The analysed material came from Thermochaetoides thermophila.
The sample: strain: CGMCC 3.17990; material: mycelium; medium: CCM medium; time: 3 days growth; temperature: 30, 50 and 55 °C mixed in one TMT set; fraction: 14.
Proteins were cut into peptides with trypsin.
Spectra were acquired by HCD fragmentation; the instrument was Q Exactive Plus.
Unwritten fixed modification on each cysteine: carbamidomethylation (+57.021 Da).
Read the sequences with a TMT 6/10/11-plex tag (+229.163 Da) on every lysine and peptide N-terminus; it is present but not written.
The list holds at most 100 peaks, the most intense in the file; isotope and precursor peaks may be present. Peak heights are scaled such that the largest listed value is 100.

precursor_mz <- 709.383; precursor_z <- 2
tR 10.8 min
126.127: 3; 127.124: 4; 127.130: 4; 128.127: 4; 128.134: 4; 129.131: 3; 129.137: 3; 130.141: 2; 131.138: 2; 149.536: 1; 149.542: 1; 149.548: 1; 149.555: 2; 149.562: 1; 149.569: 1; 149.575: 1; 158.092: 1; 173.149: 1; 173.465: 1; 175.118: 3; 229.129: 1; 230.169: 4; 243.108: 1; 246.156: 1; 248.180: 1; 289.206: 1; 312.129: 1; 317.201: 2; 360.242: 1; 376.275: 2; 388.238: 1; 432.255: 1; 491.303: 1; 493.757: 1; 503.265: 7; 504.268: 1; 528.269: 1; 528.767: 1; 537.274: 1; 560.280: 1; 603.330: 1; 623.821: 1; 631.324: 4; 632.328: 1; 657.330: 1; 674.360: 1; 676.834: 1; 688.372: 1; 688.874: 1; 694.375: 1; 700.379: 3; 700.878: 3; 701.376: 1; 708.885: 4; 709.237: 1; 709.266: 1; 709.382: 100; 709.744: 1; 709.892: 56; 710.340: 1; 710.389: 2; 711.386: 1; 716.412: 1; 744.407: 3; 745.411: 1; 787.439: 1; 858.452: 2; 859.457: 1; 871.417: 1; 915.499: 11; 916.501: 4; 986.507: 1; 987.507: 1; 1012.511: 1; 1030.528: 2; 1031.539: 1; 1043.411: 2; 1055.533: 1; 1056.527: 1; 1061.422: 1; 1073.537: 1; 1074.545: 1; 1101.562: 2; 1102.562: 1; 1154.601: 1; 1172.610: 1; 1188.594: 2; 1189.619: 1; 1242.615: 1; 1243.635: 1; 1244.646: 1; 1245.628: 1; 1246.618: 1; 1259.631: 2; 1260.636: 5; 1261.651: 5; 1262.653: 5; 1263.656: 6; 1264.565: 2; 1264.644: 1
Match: SADGAINQSVAR, 0.99
PTMs: only the fixed ones | Formula: C55[13C]4H101N18[15N]O21 | Calculated monoisotopic mass: 1416.7524 Da | Explained intensity: 63% | Bonds covered: 10 of 11 | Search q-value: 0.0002 | Protein's organism: Chaetomium thermophilum | Residues the ladder does not order: G4-A5
Assigned peaks: y1 = 175.118 | y2 = 246.156 | y4 = 432.255 | y6 = 674.360 | y7 = 787.439 | y9 = 915.499 | y10 = 1030.528 | y11 = 1101.562 | b1 = 317.201 | b2 = 388.238 | b3 = 503.265 | b5 = 631.324 | b6 = 744.407 | b7 = 858.452 | b8 = 986.507 | b9 = 1073.537 | b10 = 1172.610 | b11 = 1243.635 | y1-NH3 = 158.092 | y2-NH3 = 229.129 | y6-NH3 = 657.330 | y10-H2O = 1012.511 | b9-H2O = 1055.533 | b10-H2O = 1154.601 | a1 = 289.206 | a2 = 360.242 | a5 = 603.330 | a6 = 716.412 | precursor-H2O²⁺ = 700.379 | precursor²⁺ = 709.382 | internal-NQ = 243.108 | cleaved tag = 230.169 | reporter = 126.127 | reporter = 127.124 | reporter = 127.130 | reporter = 128.127 | reporter = 128.134 | reporter = 129.131 | reporter = 129.137 | reporter = 130.141 | reporter = 131.138 | b3 iso1 = 504.268 | b5 iso1 = 632.328 | precursor-H2O²⁺ iso1 = 700.878 | precursor-H2O²⁺ iso2 = 701.376 | b6 iso1 = 745.411 | b7 iso1 = 859.457 | y9 iso1 = 916.501 | b8 iso1 = 987.507 | y10 iso1 = 1031.539 | b9 iso1 = 1074.545 | y11 iso1 = 1102.562 | b11 iso1 = 1244.646